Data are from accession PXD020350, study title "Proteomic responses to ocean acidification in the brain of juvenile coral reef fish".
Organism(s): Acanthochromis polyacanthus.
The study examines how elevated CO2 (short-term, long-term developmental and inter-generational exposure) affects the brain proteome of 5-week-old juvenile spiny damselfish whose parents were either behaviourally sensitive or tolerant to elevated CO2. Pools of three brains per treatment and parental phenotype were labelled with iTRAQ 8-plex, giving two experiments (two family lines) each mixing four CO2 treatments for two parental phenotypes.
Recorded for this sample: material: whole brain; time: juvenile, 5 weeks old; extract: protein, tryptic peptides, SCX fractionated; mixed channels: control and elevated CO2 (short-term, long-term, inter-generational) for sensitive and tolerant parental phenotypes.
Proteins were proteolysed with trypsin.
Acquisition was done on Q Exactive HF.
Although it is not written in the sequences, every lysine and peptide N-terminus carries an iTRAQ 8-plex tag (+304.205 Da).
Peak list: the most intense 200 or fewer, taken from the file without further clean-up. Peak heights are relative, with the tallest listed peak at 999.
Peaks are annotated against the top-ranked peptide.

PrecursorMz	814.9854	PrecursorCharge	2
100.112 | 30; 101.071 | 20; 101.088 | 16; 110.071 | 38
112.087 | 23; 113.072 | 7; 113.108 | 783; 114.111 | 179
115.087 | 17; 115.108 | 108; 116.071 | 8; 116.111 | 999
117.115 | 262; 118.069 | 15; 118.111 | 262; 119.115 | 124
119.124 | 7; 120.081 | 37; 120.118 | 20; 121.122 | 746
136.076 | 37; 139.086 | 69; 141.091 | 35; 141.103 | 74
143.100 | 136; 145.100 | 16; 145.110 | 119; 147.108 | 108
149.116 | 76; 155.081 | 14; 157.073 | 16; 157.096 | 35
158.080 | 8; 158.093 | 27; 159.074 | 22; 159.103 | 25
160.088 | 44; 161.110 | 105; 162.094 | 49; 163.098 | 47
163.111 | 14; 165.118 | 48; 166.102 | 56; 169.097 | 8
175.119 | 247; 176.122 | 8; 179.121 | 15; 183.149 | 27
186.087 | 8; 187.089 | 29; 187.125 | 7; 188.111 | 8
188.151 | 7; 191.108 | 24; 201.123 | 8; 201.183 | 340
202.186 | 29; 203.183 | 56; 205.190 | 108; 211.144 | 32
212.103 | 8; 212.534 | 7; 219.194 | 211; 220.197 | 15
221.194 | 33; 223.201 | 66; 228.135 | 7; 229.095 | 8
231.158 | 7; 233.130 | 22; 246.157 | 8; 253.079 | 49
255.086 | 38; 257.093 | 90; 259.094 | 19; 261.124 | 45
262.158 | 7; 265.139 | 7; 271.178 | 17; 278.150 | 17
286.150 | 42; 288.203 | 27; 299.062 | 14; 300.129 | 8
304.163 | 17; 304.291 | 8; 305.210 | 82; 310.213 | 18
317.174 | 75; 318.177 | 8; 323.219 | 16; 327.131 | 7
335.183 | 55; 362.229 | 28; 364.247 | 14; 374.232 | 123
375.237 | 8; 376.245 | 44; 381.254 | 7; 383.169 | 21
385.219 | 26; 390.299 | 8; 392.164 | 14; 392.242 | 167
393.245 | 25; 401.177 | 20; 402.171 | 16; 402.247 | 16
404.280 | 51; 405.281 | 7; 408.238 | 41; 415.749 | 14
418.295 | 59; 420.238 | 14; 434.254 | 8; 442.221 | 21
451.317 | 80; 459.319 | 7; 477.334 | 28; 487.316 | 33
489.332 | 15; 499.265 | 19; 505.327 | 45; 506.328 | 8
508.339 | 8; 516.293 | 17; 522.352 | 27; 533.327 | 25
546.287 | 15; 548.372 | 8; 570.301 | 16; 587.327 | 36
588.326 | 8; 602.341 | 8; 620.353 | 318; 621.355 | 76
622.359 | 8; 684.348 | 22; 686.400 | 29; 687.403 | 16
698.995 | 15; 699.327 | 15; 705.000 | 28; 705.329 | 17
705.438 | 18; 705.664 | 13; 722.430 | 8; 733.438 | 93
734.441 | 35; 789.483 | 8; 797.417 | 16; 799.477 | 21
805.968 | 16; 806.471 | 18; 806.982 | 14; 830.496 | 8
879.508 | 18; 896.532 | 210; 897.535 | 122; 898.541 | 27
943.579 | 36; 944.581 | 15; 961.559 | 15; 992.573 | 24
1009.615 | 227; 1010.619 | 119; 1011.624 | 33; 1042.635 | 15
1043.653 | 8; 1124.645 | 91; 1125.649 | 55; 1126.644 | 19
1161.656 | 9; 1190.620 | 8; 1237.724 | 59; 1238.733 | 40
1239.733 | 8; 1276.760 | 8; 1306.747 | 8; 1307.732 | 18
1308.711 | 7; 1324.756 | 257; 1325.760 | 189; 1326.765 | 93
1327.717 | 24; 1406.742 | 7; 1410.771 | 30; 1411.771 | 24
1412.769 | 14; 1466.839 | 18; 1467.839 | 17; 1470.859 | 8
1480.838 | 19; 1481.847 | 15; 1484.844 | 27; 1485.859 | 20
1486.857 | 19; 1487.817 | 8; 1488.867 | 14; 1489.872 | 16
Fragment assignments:
immonium R-17	112.087
reporter	113.108
reporter	114.111
reporter	115.108
reporter	116.111
reporter	117.115
reporter	118.111
reporter	119.115
reporter	120.118
reporter	121.122
y1-17	158.093
y1	175.119
y1 M+1	176.122
y2-17	271.178
y2	288.203
internal ANN	300.129
cleaved tag	305.210
internal PIV	310.213
y6-17(2+)	335.183
a1	364.247
y3-17	385.219
b1	392.242
b1 M+1	393.245
y3	402.247
a2	477.334
b2-18	487.316
y4-17	499.265
b2	505.327
b2 M+1	506.328
y4	516.293
y5-17	570.301
y5	587.327
y5 M+1	588.326
b3-18	602.341
b3	620.353
b3 M+1	621.355
b3 M+2	622.359
y6	686.400
y6 M+1	687.403
b4	733.438
b4 M+1	734.441
y7	799.477
parent-17(2+)	806.471
b5	830.496
y8-17	879.508
y8	896.532
y8 M+1	897.535
y8 M+2	898.541
b6	943.579
b6 M+1	944.581
y9	1009.615
y9 M+1	1010.619
y9 M+2	1011.624
b7	1042.635
y10	1124.645
y10 M+1	1125.649
y10 M+2	1126.644
y11	1237.724
y11 M+1	1238.733
y11 M+2	1239.733
b10-17	1324.756
b10-17 M+1	1325.760
b10-17 M+2	1326.765
Suggested sequence: SIDLPIVANNIR (prob. 0.99)
PTMs: only the fixed ones
Explained intensity: 62%
Bonds covered: 11 of 11
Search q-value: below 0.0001
Protein match: Heat shock protein 4 like (A0A3Q1F2A3)
Position in protein: 573-584
Protein's organism: Acanthochromis polyacanthus
Observed mass: 1627.956 Da
Stretches of unproven order: none